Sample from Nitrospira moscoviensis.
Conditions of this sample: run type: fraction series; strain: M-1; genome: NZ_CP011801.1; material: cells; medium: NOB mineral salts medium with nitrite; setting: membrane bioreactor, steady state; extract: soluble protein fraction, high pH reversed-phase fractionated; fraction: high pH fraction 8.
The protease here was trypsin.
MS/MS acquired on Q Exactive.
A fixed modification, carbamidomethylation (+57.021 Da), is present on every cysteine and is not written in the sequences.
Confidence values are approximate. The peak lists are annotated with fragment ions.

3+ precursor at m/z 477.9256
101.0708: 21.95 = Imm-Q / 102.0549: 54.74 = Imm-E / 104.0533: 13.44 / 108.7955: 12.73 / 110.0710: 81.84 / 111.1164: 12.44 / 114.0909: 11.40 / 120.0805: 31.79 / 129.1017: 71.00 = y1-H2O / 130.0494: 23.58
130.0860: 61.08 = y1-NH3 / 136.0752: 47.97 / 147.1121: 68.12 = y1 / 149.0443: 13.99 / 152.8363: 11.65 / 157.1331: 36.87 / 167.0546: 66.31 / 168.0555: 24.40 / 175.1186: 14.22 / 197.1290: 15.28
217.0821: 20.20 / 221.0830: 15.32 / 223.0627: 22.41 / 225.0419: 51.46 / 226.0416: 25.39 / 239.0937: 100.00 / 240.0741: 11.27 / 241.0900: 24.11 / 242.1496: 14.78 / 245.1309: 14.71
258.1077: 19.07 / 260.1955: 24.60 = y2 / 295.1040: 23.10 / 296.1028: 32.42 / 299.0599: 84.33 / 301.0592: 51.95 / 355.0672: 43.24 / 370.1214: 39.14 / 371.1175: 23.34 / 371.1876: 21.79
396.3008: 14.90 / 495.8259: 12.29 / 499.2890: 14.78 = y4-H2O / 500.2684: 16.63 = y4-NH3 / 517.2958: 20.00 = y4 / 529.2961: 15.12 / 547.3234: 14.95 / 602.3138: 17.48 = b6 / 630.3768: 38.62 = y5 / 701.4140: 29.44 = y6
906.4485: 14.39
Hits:
- KTGVSEEALQEIK [99%]
Modified residues: none | Error: -4.7 ppm | Source protein: RNA polymerase sigma factor SigA (rpoD, A0A0K2G9K6) | Location: 312-324 | Protein's organism: Nitrospira moscoviensis | Measured neutral mass: 1430.755 Da